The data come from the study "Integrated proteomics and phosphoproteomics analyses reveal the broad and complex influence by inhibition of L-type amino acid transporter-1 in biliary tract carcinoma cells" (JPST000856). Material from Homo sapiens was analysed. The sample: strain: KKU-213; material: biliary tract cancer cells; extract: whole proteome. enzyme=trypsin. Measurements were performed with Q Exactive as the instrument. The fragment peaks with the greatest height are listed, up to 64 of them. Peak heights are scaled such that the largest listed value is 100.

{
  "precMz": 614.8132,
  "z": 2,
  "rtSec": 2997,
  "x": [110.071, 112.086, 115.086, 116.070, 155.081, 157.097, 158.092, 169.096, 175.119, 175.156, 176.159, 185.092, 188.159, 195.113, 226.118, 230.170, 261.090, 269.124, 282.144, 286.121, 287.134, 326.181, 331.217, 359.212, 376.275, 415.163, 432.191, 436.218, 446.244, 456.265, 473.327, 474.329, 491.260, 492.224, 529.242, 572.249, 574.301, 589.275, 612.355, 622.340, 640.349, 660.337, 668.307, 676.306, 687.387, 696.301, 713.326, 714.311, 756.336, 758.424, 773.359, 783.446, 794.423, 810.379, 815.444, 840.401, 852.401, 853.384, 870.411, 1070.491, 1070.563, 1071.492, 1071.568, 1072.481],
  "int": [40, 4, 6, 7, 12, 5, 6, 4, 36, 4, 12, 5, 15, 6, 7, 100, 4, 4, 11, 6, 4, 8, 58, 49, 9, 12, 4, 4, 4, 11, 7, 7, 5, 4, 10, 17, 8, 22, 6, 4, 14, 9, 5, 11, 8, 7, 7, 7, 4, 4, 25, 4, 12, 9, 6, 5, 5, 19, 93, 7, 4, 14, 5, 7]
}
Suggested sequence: (+229.16)-EPPSPGMER
Chance of being right: 99%
PTMs: a TMT 6/10/11-plex tag on the N-terminus
Monoisotopic mass: 1227.6121 Da
Error: -0.2 ppm
Matched intensity: 68%
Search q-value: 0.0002
Protein match: Ribosomal RNA processing protein 1 homolog A (RRP1, P56182)
Labelled peaks: immonium R-NH3 112.086 | int PG 155.081 | int PS-CO 157.097 | y1-NH3 158.092 | y1 175.119 | int PS 185.092 | int PP 195.113 | intact tag 230.170 | int ME 261.090 | int PPS 282.144 | int PGM 286.121 | y2-NH3 287.134 | a1 331.217 | b1 359.212 | int PGME 415.163 | int PPSPG 436.218 | b2 456.265 | y4 492.224 | y5-NH3 572.249 | y5 589.275 | a4 612.355 | b4-H2O 622.340 | b4 640.349 | y6 676.306 | y7-NH3 756.336 | y7 773.359 | b6 794.423 | y8-H2O 852.401 | y8-NH3 853.384 | y8 870.411